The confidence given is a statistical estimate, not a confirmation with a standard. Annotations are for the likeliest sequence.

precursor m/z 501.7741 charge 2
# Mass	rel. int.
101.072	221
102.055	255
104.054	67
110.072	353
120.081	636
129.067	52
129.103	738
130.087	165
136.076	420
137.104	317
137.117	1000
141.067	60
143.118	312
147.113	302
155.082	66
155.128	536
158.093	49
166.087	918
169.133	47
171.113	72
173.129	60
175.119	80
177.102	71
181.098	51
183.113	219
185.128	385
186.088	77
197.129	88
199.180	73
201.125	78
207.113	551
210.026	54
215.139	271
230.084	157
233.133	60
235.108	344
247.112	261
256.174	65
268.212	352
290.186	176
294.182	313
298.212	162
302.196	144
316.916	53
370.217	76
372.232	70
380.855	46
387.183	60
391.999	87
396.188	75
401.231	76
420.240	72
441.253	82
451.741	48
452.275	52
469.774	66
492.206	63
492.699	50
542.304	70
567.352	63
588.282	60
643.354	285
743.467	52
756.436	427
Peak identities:
104.054	immonium M
137.117	y1-18
155.128	y1
183.113	b2-64
247.112	b2
256.174	y2
370.217	y4
441.253	y5
469.774	prec-64^2
542.304	y6
643.354	y7
756.436	y8
Candidate: VM[Oxidation]LTTAGGTK[Label:13C(6)15N(2)]
Estimated probability: 0.90
Mods: oxidation on M2 and a heavy SILAC label on K10; Monoisotopic mass: 1001.5307 Da; Share of listed intensity explained: 25%; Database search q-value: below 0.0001; Protein match: Unconventional myosin-VI (MYO6, Q9UM54); Order taken from the database: V1-M2

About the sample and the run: Recorded for this sample: organism: Homo sapiens; hepatitis C virus; strain: Huh7.5; material: cell lysate streptavidin pull-down; extract: biotinylated proteins, streptavidin enrichment, in-gel trypsin digest. The peptides result from digestion with trypsin. Mass spectrometer: Q Exactive. Fragmentation method: HCD.